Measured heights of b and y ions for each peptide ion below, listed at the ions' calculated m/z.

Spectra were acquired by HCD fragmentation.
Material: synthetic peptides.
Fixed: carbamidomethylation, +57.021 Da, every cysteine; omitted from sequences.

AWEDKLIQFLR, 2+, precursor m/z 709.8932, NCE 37
[175.119,320][y(1)] [258.124,839][b(2)]
[288.203,100][y(2)] [372.190,10][b(6)(2+)]
[387.166,80][b(3)] [435.271,200][y(3)]
[459.300,80][y(7)(2+)] [502.193,50][b(4)]
[516.814,50][y(8)(2+)] [563.330,539][y(4)]
[581.335,90][y(9)(2+)] [630.288,30][b(5)]
[674.375,80][y(10)(2+)] [676.414,919][y(5)]
[743.372,120][b(6)] [789.498,999][y(6)]
[856.456,30][b(7)] [917.593,549][y(7)]
[1032.620,639][y(8)] [1161.663,739][y(9)]
[1347.742,20][y(10)]

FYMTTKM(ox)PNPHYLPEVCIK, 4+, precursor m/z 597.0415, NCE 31
[147.113,200][y(1)] [260.197,120][y(2)]
[311.139,460][b(2)] [373.199,290][y(6)(2+)]
[420.228,180][y(3)] [519.296,170][y(4)]
[579.802,160][y(9)(2+)] [581.297,90][y(14)(3+)]
[628.329,260][y(10)(2+)] [648.339,90][y(5)]
[648.662,170][y(16)(3+)] [682.810,110][b(11)(2+)]
[692.342,440][y(17)(3+)] [733.877,240][y(12)(2+)]
[745.391,999][y(6)] [746.697,200][y(18)(3+)]
[747.018,170][b(18)(3+)] [807.394,190][y(13)(2+)]
[858.475,230][y(7)] [871.442,40][y(14)(2+)]
[921.966,100][y(15)(2+)] [972.490,240][y(16)(2+)]
[1021.539,200][y(8)] [1255.650,40][y(10)]

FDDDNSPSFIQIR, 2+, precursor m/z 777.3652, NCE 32
[175.119,110][y(1)] [263.103,100][b(2)]
[288.203,70][y(2)] [378.130,70][b(3)]
[416.262,170][y(3)] [430.753,30][y(7)(2+)]
[493.157,70][b(4)] [529.346,120][y(4)]
[607.199,30][b(5)] [676.414,80][y(5)]
[694.231,50][b(6)] [763.446,100][y(6)]
[860.499,999][y(7)] [947.531,240][y(8)]
[1061.574,120][y(9)] [1176.601,50][y(10)]
[1291.628,60][y(11)] [1406.655,20][y(12)]